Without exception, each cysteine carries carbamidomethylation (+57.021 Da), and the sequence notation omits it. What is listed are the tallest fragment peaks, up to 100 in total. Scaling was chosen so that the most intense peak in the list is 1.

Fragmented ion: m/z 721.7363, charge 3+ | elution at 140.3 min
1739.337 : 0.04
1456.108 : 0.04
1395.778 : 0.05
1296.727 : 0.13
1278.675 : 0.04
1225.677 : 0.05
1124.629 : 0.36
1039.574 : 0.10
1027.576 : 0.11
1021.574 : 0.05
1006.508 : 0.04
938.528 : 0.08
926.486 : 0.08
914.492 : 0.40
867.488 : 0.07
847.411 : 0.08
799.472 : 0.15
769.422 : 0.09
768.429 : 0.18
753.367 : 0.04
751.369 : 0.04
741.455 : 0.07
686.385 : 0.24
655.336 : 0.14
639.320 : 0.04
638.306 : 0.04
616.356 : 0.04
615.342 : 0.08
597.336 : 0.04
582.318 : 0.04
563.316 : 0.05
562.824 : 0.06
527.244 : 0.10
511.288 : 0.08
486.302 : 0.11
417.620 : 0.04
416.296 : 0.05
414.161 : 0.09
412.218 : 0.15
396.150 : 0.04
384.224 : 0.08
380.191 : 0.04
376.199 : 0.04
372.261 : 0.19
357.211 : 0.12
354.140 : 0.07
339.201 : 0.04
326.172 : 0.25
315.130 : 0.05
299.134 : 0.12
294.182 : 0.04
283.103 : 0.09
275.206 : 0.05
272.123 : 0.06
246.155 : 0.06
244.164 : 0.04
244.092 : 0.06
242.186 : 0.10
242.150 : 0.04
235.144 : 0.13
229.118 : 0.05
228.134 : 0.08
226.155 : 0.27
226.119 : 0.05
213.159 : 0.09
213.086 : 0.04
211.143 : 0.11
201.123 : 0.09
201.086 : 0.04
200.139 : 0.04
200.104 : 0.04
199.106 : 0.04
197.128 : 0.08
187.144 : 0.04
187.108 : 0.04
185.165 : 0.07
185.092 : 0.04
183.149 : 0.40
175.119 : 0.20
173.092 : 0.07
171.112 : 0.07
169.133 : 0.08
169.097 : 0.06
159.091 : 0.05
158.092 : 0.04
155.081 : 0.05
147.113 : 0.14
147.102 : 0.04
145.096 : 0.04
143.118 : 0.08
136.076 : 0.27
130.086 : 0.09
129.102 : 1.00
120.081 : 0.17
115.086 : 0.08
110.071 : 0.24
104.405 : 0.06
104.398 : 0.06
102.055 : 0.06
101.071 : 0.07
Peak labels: 147.11 is y1 +K, 275.21 is y2 +K, 372.26 is y3 +P, 486.30 is y4 +N, 615.34 is y5 +E, 686.39 is y6 +A, 799.47 is y7 +I, 914.49 is y8 +D, 1027.58 is y9 +I, 1124.63 is y10 +P, 562.82 is y10++, 1225.68 is y11 +T, 1296.73 is y12 +A, 1395.78 is y13 +V, 242.19 is b2 +LK, 357.21 is b3 +D, 655.34 is b6 +PSN, 768.43 is b7 +I, 867.49 is b8 +V, 938.53 is b9 +A, 1039.57 is b10 +T, 129.10 is y1-H2O, 130.09 is y1-NH3, 235.14 is y4-NH3++, 597.34 is y5-H2O, 339.20 is b3-H2O, 638.31 is b6-NH3, 376.20 is b7-NH3++, 1021.57 is b10-H2O, 511.29 is b10-H2O++, 616.36 is b12-H2O++, 299.13 is PSN internal, 315.13 is AEN internal, 326.17 is PID internal, 412.22 is PSNI internal, 414.16 is DPSN internal, 102.06 is immonium E
Putative peptide: LKDPSNIVATPIDIAENPKK, probability 99%
Theoretical neutral mass: 2162.1947 Da
Precursor error: -3.5 ppm
Matched intensity: 52%
Bond coverage: 16 of 19
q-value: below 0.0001
Source protein: Lipoprotein, YaeC family (L490_4343, A0ABR4RLN1)
Location: 148-167
Taxon: Bordetella bronchiseptica
Measured neutral mass: 2162.187 Da
Order taken from the database: L1-K2, P4-N6

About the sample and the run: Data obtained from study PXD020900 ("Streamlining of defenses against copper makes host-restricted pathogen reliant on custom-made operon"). Sample organism: Bordetella bronchiseptica. Sample details: material: cells; medium: Stainer-Scholte medium. Digestion: trypsin. The instrument was Q Exactive.